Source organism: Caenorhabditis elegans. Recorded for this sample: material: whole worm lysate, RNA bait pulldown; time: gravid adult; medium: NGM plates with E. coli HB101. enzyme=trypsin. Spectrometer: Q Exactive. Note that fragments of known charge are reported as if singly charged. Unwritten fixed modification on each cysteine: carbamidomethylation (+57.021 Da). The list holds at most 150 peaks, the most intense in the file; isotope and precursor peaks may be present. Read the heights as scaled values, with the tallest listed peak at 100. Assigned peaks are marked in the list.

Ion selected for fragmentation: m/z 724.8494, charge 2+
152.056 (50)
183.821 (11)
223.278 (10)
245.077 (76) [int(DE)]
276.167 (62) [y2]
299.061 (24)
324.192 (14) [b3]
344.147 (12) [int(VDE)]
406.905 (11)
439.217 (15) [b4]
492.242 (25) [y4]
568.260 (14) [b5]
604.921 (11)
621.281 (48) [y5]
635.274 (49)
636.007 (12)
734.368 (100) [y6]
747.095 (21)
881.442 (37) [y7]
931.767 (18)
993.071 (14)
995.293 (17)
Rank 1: (pyro)-QLVDEFLETDTR
Assignment confidence: 0.99
PTMs: cyclisation to pyroglutamate on the N-terminus
Mass error: +0.8 ppm
Matched intensity: 62%
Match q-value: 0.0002
Protein's organism: Caenorhabditis elegans
Measured neutral mass: 1447.684 Da
Residues whose order the peaks leave open: Q1-V3, T9-D10, T11-R12